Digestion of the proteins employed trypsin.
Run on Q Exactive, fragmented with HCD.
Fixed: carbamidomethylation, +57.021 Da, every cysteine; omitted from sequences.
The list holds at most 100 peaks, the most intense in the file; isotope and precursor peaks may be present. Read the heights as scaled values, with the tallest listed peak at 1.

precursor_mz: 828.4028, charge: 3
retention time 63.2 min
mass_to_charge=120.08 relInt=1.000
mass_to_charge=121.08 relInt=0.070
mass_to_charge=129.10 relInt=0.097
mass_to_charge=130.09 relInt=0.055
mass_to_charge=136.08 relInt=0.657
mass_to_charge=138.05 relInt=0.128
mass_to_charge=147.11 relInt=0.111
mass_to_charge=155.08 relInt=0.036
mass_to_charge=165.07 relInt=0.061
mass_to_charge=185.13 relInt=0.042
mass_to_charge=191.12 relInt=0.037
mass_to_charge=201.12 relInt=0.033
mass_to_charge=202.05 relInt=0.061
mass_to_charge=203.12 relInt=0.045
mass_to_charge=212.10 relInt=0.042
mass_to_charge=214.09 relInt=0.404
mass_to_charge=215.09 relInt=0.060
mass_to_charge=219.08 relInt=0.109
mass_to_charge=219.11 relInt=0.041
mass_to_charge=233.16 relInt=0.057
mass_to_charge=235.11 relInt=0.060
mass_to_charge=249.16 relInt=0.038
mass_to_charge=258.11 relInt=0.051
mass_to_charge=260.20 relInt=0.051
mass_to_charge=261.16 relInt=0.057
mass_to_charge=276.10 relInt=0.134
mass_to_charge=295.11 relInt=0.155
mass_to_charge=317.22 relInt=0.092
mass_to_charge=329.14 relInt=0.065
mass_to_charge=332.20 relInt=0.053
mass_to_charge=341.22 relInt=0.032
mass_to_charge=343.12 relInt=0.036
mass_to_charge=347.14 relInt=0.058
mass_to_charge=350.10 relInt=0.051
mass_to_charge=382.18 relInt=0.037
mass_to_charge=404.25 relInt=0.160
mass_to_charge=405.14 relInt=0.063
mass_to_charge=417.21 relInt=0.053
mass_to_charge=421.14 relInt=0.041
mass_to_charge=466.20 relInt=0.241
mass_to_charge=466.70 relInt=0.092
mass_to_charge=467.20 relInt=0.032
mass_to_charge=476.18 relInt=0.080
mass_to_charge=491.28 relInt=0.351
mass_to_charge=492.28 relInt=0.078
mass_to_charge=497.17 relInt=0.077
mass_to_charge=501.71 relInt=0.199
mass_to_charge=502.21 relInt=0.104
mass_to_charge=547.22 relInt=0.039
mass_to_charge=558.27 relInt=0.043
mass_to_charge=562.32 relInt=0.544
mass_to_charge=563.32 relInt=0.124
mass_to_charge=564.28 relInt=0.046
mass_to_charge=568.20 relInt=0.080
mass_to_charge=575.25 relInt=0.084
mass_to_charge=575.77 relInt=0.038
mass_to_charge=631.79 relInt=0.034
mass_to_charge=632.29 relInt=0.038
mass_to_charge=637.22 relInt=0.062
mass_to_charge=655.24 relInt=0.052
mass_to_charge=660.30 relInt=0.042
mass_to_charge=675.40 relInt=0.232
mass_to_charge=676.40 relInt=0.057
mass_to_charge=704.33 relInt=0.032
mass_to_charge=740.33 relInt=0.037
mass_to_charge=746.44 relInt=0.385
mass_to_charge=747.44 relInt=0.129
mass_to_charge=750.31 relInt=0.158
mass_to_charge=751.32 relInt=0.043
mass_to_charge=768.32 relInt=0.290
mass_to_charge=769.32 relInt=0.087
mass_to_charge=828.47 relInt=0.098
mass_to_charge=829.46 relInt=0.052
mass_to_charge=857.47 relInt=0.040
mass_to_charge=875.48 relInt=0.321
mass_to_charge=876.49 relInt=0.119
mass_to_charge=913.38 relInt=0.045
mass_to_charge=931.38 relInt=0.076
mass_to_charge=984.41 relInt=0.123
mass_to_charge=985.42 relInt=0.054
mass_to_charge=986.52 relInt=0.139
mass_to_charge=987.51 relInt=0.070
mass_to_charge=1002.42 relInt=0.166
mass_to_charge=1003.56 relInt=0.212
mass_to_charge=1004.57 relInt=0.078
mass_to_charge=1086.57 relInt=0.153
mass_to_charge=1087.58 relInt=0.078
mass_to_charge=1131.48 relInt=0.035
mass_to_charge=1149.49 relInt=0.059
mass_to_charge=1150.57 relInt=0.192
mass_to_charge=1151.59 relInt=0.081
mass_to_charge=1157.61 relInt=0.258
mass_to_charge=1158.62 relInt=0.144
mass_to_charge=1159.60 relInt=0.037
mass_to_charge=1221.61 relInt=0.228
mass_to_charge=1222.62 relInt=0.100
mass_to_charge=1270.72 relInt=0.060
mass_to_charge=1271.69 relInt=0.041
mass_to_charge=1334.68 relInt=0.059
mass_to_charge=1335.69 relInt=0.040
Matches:
1. FM(+15.99)SDASIYAFLAM(+15.99)QEAIASSGLK, confident, 99%
Formula: C110H171N25O36S2; Theoretical neutral mass: 2482.1760 Da; Share of listed intensity explained: 76%; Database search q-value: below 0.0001; Observed mass: 2482.187 Da
Interpreted peaks:
ion	m/z
imm F	120.08
imm F iso1	121.08
y1-H2O	129.10
y1-NH3	130.09
imm Y	136.08
y1	147.11
int LA	185.13
int AF-CO	191.12
int SI	201.12
int AM(+15.99)	219.08
int AF	219.11
int FL-CO	233.16
int YA	235.11
int QE	258.11
y2	260.20
int FL	261.16
int M(+15.99)Q	276.10
b2	295.11
y3	317.22
int QEA	329.14
int AFL	332.20
int AM(+15.99)Q	347.14
int M(+15.99)SD	350.10
y4	404.25
int M(+15.99)QE	405.14
int M(+15.99)SDA	421.14
int AM(+15.99)QE	476.18
y5	491.28
y5 iso1	492.28
b4	497.17
y6	562.32
y6 iso1	563.32
b5	568.20
b6-H2O	637.22
b6	655.24
y7	675.40
y7 iso1	676.40
b7-CH4SO	704.33
a7	740.33
y8	746.44
y8 iso1	747.44
b7-H2O	750.31
b7-H2O iso1	751.32
b7	768.32
b7 iso1	769.32
y9-H2O	857.47
y9	875.48
y9 iso1	876.49
b8-H2O	913.38
b8	931.38
b9-H2O	984.41
b9-H2O iso1	985.42
y10-NH3	986.52
b9	1002.42
y11-CH4SO	1086.57
y11-CH4SO iso1	1087.58
b10-H2O	1131.48
b10	1149.49
y11	1150.57
y12-CH4SO	1157.61
y12-CH4SO iso1	1158.62
y12	1221.61
y12 iso1	1222.62
y13	1334.68
y13 iso1	1335.69